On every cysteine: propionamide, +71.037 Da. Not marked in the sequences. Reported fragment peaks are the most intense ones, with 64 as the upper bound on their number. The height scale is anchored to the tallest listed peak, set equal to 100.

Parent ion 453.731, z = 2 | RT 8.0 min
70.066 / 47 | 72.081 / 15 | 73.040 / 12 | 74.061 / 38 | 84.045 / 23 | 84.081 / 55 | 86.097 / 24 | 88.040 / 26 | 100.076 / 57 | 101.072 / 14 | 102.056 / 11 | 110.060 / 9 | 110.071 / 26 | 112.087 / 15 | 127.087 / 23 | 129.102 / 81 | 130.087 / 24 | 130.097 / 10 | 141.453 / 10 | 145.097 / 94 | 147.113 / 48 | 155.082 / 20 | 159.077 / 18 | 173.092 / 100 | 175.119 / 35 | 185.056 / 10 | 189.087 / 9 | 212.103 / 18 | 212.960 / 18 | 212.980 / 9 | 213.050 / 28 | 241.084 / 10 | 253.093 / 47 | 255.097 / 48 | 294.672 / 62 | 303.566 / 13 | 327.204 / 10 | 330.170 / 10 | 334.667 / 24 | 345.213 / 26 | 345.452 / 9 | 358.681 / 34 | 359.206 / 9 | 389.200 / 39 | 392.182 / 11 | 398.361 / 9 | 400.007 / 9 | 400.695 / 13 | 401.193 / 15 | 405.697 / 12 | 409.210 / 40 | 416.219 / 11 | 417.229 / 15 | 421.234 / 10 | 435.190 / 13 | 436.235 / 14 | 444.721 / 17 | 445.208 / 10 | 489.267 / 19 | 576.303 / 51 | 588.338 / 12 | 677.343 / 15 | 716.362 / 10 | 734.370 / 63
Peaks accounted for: 147.113 [y1] | 345.213 [y3] | 489.267 [y5] | 576.303 [y6] | 677.343 [y7] | 734.370 [y8] | 173.092 [b2] | 129.102 [y1-H2O] | 130.087 [y1-NH3] | 327.204 [y3-H2O] | 330.170 [y7-H2O++] | 716.362 [y8-H2O] | 358.681 [y8-H2O++] | 409.210 [y9-H2O++] | 155.082 [b2-H2O] | 212.103 [b3-H2O] | 145.097 [a2] | 444.721 [precursor-H2O++] | 70.066 [immonium P] | 74.061 [immonium T] | 84.081 [immonium K-NH3]
Likeliest peptide: ATGTSGSPTK [almost certain, 99%]
Mods: none; Chemical formula: C36H63N11O16; Intensity explained: 50%; Cleavages seen: 6 of 9; Observed mass: 905.447 Da

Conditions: The specimen is from Bos taurus. The sample: strain: German Holstein; material: kidney cortex and medulla; medium: total mixed ration, 15% crude protein. Peptides were generated by digestion with trypsin. Acquisition was done on Q Exactive HF.